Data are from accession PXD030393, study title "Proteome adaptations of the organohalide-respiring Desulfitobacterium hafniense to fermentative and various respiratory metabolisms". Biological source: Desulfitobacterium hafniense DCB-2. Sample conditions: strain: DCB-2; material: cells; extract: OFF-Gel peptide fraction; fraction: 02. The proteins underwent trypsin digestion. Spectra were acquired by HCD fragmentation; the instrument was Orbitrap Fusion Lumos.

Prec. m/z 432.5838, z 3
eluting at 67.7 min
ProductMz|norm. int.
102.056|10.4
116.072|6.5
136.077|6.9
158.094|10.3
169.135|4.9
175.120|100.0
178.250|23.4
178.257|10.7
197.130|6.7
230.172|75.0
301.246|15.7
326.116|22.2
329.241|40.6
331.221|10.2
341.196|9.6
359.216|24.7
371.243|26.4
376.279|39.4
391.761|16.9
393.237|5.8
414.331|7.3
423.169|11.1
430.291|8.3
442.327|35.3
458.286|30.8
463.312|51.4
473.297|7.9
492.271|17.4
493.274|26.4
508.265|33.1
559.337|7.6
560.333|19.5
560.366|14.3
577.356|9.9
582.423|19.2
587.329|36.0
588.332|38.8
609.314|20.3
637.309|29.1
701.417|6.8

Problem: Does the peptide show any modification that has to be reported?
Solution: Yes. To be listed: a TMT 6/10/11-plex tag on the N-terminus and a TMT 6/10/11-plex tag on K7.

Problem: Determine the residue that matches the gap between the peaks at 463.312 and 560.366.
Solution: That is a gap of 97.054, so it matches proline (P) (residue mass 97.053).

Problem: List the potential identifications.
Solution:
  (tmt)-YDEVPSK(tmt) [almost certain]

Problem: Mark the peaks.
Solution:
y1 376.279
y2 463.312
y3 560.366
b1 393.237
b2 508.265
b3 637.309
a3 609.314
Imm-E 102.056
Imm-Y 136.077
intact tag 230.172

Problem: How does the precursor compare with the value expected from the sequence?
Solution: By calculation the m/z is 432.5798, which means an error of +9.3 ppm.